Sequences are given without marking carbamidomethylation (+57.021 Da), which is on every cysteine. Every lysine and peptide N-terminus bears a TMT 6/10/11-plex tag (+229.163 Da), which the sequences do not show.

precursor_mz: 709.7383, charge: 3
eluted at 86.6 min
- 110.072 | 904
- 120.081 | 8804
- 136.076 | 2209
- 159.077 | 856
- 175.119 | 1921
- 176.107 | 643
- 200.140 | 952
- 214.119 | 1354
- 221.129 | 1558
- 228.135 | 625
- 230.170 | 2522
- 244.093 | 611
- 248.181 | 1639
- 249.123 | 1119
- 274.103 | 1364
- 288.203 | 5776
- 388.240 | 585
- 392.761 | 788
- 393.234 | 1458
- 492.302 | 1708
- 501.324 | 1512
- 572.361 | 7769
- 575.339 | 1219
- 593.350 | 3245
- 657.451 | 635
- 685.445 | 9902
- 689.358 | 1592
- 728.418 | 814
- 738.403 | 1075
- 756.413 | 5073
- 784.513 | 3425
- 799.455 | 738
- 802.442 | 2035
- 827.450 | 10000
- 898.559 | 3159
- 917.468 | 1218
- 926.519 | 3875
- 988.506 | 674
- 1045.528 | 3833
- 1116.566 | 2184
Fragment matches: y1 at 175.12, internal-NL-CO at 200.14, internal-VN at 214.12, internal-NL at 228.14, whole tag at 230.17, internal-GAD at 244.09, y2 at 288.20, b2 at 388.24, b3 at 501.32, b4 at 572.36, a5 at 657.45, b5 at 685.45, y6 at 689.36, b6 at 784.51, y7 at 802.44, b7 at 898.56, y8 at 917.47, y9 at 988.51, y10 at 1045.53, y11 at 1116.57
What it could be:
1) ASLALVNLAGADLSQADLR (0.99)
Modifications: only the fixed ones
Chemical formula: C89[13C]4H160N25[15N]O30
Intensity explained: 52%
Bond coverage: 14 of 18
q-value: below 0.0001
Protein: Pentapeptide repeat (Synpcc7942_0415, Q31R72)
Location: 263-281
Organism: Synechococcus elongatus
Order taken from the database: A1-S2, S14-D17

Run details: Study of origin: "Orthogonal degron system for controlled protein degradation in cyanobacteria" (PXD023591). The biological source of the sample is Synechococcus elongatus PCC 7942 = FACHB-805. Conditions of this sample: strain: PCC 7942; method: TMT labelling, nanoLC-MS/MS Q Exactive HF-X, HCD DDA; mixed conditions: uninduced, 2 h induced, 4 h induced degron system (3 replicates each). The peptides result from digestion with trypsin.